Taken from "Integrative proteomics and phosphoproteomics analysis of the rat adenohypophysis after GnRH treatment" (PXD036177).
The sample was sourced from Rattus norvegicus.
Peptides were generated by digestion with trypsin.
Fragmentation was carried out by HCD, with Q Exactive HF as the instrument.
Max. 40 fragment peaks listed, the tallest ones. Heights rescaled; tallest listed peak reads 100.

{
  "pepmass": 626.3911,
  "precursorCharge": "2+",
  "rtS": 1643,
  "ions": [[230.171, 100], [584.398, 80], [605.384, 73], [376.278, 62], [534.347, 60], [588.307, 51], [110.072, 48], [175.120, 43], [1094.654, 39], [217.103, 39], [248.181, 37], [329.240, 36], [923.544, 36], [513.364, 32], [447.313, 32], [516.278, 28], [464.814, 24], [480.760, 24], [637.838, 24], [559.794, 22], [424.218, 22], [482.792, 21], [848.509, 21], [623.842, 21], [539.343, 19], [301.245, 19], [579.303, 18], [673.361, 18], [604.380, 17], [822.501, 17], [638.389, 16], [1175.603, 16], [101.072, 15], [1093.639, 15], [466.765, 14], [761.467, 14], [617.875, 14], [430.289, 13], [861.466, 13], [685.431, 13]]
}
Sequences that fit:
#1 (tmt)-VTHALVNIR (99%)
PTMs: a TMT 6/10/11-plex tag on the N-terminus | Chemical formula: C53[13C]4H99N16[15N]O14 | Calculated mass: 1250.7662 Da | Error: +1.2 ppm | Matched intensity: 32% | Backbone bonds with an ion: 6 of 8 | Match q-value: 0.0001 | Protein: RCG57700, isoform CRA_a (Armh3, A6JHK3) | Position in protein: 586-594 | Neutral mass: 1250.768 Da | Residues the ladder does not order: L5-N7
Marked peaks: 110.072 immonium H, 175.120 y1, 230.171 intact tag, 301.245 a1, 329.240 b1, 430.289 b2, 482.792 b7++, 539.343 b8++, 617.875 p-NH3++, 638.389 b4, 685.431 y6, 822.501 y7, 923.544 y8
Probably mixed in: (tmt)-RMENSLASGVASAK(tmt), 3+, precursor 627.02. Ions: 376.278 y1, 447.313 y2, 534.347 y3, 605.384 y4, 848.509 y7, 1175.603 b9